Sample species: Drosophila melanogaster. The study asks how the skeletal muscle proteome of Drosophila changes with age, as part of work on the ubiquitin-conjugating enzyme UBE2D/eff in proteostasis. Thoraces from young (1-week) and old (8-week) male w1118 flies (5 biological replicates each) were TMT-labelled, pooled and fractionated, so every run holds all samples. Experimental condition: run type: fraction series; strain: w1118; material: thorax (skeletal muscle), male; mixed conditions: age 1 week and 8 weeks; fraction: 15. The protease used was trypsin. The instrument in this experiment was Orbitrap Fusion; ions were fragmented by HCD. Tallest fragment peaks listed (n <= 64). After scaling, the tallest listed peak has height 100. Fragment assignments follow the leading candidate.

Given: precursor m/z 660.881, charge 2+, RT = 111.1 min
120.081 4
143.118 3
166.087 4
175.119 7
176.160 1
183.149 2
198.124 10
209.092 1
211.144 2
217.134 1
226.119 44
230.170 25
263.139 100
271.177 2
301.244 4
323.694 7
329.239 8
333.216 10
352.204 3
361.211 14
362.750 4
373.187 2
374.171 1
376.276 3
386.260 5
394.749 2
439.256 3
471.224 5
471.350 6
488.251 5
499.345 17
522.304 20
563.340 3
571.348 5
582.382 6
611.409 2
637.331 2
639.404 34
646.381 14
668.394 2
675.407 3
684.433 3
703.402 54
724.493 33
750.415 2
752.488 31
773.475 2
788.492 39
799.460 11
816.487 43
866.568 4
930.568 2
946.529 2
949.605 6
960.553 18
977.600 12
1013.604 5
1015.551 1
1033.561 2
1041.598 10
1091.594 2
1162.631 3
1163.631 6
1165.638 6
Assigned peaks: cleaved tag (230.170), y4 (522.304), y8 (960.553), b1 (361.211), b5 (799.460), a1 (333.216), y1 (175.119), b3 (571.348), immonium F (120.081), b4 (684.433), b7 (1033.561), y6 (750.415), y5 (637.331), y2-NH3 (271.177), b6 (946.529), b7-H2O (1015.551)
Leading candidate: [+229.1629]-MPLIDFSIR (very likely)
PTMs: a TMT 6/10/11-plex tag on the N-terminus
Theoretical neutral mass: 1319.7474 Da
Share of listed intensity explained: 18%
Backbone bonds with an ion: 7 of 8
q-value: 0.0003
Protein: RE14391p (Sec63, Q9VS57)